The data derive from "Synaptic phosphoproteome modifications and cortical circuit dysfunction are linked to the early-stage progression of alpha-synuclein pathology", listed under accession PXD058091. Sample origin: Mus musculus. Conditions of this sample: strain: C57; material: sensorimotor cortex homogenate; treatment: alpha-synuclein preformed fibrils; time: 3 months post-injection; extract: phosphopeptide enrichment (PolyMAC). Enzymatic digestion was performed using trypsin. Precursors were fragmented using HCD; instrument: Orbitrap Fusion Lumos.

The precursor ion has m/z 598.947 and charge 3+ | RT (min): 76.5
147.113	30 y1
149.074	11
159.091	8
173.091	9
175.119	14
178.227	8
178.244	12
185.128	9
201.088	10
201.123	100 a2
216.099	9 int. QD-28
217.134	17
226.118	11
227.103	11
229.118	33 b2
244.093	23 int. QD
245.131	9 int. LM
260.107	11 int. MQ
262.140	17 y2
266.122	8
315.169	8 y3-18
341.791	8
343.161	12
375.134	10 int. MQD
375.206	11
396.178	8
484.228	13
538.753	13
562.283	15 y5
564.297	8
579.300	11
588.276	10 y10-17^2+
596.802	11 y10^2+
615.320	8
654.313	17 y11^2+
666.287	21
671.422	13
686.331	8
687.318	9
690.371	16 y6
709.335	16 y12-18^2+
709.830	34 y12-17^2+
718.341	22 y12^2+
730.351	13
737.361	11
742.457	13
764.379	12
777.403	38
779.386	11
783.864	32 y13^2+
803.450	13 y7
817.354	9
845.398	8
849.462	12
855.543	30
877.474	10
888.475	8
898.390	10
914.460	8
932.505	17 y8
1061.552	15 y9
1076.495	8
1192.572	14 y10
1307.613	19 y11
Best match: DLMQDMEELKTQADK
Match probability: 99%
Competing matches: none found
Elemental formula: C73H123N19O29S2 | Calculated monoisotopic mass: 1793.8176 Da | Cleavages seen: 11 of 14 | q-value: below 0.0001 | Source protein: CAP-Gly domain-containing linker protein 1 (Clip1, Q922J3) | Order not fixed by the main ion series: D1-L2, T11-A13